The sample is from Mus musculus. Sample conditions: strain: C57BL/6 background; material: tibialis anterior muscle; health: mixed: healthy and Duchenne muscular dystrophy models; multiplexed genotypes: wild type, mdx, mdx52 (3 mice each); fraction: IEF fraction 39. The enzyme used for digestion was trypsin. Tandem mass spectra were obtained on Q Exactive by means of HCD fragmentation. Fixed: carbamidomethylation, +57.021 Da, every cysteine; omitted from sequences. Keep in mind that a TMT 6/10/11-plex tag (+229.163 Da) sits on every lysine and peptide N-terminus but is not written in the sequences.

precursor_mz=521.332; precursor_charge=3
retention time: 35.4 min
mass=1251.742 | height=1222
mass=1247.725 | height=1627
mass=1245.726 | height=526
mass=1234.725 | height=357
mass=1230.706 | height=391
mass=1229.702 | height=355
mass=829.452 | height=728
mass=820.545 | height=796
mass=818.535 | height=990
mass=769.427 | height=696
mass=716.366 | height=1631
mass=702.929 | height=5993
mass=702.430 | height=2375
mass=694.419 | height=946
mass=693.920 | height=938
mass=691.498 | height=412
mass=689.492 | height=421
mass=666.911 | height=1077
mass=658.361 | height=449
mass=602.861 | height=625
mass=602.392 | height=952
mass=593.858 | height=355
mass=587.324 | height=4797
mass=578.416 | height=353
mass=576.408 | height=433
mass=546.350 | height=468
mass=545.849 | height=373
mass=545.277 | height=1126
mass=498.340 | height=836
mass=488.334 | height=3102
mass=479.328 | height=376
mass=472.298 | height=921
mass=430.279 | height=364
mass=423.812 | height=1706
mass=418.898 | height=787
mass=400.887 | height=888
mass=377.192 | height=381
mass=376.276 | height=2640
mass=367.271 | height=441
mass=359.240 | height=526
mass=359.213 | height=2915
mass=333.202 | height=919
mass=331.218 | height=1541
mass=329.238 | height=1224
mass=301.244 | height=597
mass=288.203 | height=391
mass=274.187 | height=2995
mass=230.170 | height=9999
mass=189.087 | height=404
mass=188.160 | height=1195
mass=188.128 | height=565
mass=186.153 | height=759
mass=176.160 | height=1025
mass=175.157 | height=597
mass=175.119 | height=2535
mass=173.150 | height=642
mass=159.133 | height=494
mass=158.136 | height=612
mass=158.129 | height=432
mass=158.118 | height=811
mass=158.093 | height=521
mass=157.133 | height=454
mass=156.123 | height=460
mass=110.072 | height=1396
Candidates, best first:
1. ELDELKK | 99%
Modifications: only the fixed ones | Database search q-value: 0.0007 | Taxon: Mus musculus | Precursor neutral mass: 1560.974 Da
Peak labels:
230.17: intact tag
331.22: a_1
359.21: b_1
367.27: y_2^2+
376.28: y_1
423.81: y_3^2+
472.30: b_2
479.33: y_4-H2O^2+
488.33: y_4^2+
545.85: y_5^2+
546.35: y_5^2+ 13C
587.32: b_3
593.86: b_6^2+
602.39: y_6^2+
716.37: b_4
829.45: b_5